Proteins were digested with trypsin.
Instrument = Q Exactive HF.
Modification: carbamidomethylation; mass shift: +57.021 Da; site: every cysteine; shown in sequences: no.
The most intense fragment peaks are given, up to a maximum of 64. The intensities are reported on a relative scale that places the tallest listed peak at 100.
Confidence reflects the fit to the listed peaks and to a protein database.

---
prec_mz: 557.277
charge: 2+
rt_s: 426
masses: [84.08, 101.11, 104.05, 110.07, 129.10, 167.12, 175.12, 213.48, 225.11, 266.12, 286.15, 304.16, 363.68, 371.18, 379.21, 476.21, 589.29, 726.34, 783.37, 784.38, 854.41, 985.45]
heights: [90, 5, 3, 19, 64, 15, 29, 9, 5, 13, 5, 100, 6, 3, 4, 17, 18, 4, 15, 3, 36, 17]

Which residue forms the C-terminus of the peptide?
R (arginine).

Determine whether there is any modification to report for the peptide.
No modification to report.

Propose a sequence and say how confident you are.
KMAGHLGDER
How sure: very strong

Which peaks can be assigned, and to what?
175.12 [y1], 304.16 [y2], 476.21 [y4], 589.29 [y5], 726.34 [y6], 363.68 [y6^2+], 783.37 [y7], 854.41 [y8], 985.45 [y9], 286.15 [y2-H2O], 101.11 [a1], 266.12 [internal AGH], 379.21 [internal AGHL], 84.08 [imm. K-NH3], 104.05 [imm. M], 110.07 [imm. H]

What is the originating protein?
Large ribosomal subunit protein uL3 (rplC, N0B3W3, Hyphomicrobium denitrificans), residues 161 to 170.